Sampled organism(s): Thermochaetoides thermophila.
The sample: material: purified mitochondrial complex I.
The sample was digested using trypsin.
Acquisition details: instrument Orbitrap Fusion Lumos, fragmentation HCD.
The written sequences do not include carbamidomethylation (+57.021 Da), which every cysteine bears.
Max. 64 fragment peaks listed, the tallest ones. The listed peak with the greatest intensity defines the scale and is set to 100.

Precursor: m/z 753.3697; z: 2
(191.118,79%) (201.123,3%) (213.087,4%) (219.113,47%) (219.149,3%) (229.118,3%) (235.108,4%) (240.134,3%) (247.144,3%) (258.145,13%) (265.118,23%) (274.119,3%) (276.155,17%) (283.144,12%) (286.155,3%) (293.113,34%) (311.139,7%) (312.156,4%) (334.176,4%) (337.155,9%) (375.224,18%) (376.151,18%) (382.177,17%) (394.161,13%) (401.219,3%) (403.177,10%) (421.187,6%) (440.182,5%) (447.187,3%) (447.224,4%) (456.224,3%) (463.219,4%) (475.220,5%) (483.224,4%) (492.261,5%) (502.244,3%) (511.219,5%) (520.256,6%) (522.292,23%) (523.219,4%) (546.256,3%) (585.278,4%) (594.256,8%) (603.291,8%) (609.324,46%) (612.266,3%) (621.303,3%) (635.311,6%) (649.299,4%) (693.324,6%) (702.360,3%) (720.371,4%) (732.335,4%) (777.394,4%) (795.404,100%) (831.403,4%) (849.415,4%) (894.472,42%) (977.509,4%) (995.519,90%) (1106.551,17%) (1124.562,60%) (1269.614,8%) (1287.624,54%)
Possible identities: {"AFYETVWSFVEK": 0.99}
Molecular formula: C74H100N14O20; Monoisotopic mass: 1504.7238 Da; Matched intensity: 91%; From protein: NADH-ubiquinone oxidoreductase 78 kDa subunit, mitochondrial (CTHT_0005960, G0RYA1); Residues: 501-512; Taxon: Chaetomium thermophilum; Precursor neutral mass: 1504.725 Da; Stretches of unproven order: A1-F2, E11-K12
Assignments:
(191.118,79%)(a2) (201.123,3%)(int. TV) (213.087,4%)(none) (219.113,47%)(b2) (219.149,3%)(int. FV-28) (229.118,3%)(int. VE) (235.108,4%)(int. SF) (240.134,3%)(none) (247.144,3%)(int. FV) (258.145,13%)(y2-18) (265.118,23%)(int. YE-28) (274.119,3%)(int. WS) (276.155,17%)(y2) (283.144,12%)(int. FY-28) (286.155,3%)(int. VW) (293.113,34%)(int. YE) (311.139,7%)(int. FY) (312.156,4%)(none) (334.176,4%)(int. SFV) (337.155,9%)(none) (375.224,18%)(y3) (376.151,18%)(int. YET-18) (382.177,17%)(b3) (394.161,13%)(int. YET) (401.219,3%)(none) (403.177,10%)(int. WSF-18) (421.187,6%)(int. WSF) (440.182,5%)(int. FYE) (447.187,3%)(none) (447.224,4%)(none) (456.224,3%)(none) (463.219,4%)(int. SFVE) (475.220,5%)(none) (483.224,4%)(a4) (492.261,5%)(none) (502.244,3%)(none) (511.219,5%)(b4) (520.256,6%)(int. VWSF) (522.292,23%)(y4) (523.219,4%)(none) (546.256,3%)(none) (585.278,4%)(none) (594.256,8%)(b5-18) (603.291,8%)(none) (609.324,46%)(y5) (612.266,3%)(b5) (621.303,3%)(none) (635.311,6%)(y10-18^2) (649.299,4%)(none) (693.324,6%)(b6-18) (702.360,3%)(none) (720.371,4%)(none) (732.335,4%)(none) (777.394,4%)(y6-18) (795.404,100%)(y6) (831.403,4%)(none) (849.415,4%)(none) (894.472,42%)(y7) (977.509,4%)(y8-18) (995.519,90%)(y8) (1106.551,17%)(y9-18) (1124.562,60%)(y9) (1269.614,8%)(y10-18) (1287.624,54%)(y10)